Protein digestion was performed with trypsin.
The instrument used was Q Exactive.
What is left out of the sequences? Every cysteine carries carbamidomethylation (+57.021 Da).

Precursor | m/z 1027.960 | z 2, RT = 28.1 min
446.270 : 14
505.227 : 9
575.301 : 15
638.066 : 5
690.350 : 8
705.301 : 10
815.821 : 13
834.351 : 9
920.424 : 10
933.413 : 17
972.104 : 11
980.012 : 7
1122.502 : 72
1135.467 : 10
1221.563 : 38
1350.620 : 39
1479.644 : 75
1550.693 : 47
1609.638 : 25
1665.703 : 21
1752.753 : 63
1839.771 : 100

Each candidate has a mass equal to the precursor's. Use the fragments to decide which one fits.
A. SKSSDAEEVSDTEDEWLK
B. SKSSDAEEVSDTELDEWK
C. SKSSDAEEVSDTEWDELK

The answer is A.

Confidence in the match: 99%
Peaks accounted for: 446.27 y3, 505.23 b5, 690.35 y5, 705.30 b7, 834.35 b8, 920.42 y7, 933.41 b9, 1122.50 y9, 1135.47 b11, 1221.56 y10, 1350.62 y11, 1479.64 y12, 1550.69 y13, 1609.64 b15, 1665.70 y14, 1752.75 y15, 1839.77 y16